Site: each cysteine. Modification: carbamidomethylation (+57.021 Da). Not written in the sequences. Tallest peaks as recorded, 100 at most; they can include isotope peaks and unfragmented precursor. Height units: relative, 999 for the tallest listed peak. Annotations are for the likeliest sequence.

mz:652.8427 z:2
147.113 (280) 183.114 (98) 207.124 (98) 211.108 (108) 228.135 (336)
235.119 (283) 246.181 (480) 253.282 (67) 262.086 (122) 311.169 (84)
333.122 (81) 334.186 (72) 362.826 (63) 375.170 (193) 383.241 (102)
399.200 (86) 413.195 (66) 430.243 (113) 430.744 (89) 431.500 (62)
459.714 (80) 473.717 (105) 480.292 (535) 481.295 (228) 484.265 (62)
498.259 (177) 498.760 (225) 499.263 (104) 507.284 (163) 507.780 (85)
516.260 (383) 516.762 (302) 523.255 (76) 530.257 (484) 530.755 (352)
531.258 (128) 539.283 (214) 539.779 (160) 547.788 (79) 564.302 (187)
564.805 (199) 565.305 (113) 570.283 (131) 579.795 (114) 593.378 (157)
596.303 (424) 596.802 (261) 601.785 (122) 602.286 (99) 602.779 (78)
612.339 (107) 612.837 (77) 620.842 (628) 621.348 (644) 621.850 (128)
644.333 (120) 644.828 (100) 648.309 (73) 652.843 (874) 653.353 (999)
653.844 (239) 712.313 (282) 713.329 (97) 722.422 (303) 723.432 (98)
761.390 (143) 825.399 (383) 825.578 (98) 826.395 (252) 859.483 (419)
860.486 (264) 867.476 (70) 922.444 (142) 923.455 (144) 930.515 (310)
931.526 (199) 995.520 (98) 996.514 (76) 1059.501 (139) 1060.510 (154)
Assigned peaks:
- y1 +K, 147.113
- y2 +V, 246.181
- y3 +H, 383.241
- y4 +P, 480.292
- y5 +L, 593.378
- y6 +E, 722.422
- y7 +H, 859.483
- y7^2, 430.243
- y8 +A, 930.515
- y9^2 +M(ox), 539.283
- y10^2 +N, 596.303
- b2 +IN, 228.135
- b3 +M(ox), 375.170
- b6 +AHE, 712.313
- b7 +L, 825.399
- b7^2, 413.195
- b8 +P, 922.444
- b9 +H, 1059.501
- b9^2, 530.257
- b10^2 +V, 579.795
- y9-NH3, 1060.510
- y9-CH4SO^2, 507.284
- y10-CH4SO^2, 564.302
- b2-NH3, 211.108
- b3-CH4SO, 311.169
- b6-CH4SO, 648.309
- prec-CH4SO^2, 620.842
- prec-NH3^2, 644.333
- prec^2, 652.843
- internal-PH-CO, 207.124
- internal-PH, 235.119
- internal-NM(ox), 262.086
- internal-NM(ox)A, 333.122
- internal-PHV, 334.186
- y7^2+i, 430.744
- y4+i, 481.295
- b9^2+i, 530.755
- b9^2+2i, 531.258
- y10-CH4SO^2+i, 564.805
- y10-CH4SO^2+2i, 565.305
- y10^2+i, 596.802
- prec-CH4SO^2+i, 621.348
- prec-CH4SO^2+2i, 621.850
- prec-NH3^2+i, 644.828
- b7+i, 826.395
- y7+i, 860.486
- b8+i, 923.455
- y8+i, 931.526
Sequence: INM(ox)AHELPHVK
Probability: 99%
Runners-up: none
Mods: oxidation on M3
Intensity explained: 71%
Backbone bonds with an ion: 10 of 10
Species: Ramazzottius varieornatus
Neutral mass: 1303.671 Da

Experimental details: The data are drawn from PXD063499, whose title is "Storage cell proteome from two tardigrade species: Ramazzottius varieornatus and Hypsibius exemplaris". The study covers Ramazzottius varieornatus and Hypsibius exemplaris. The proteins underwent trypsin digestion. Acquired on Orbitrap Exploris 480 with HCD.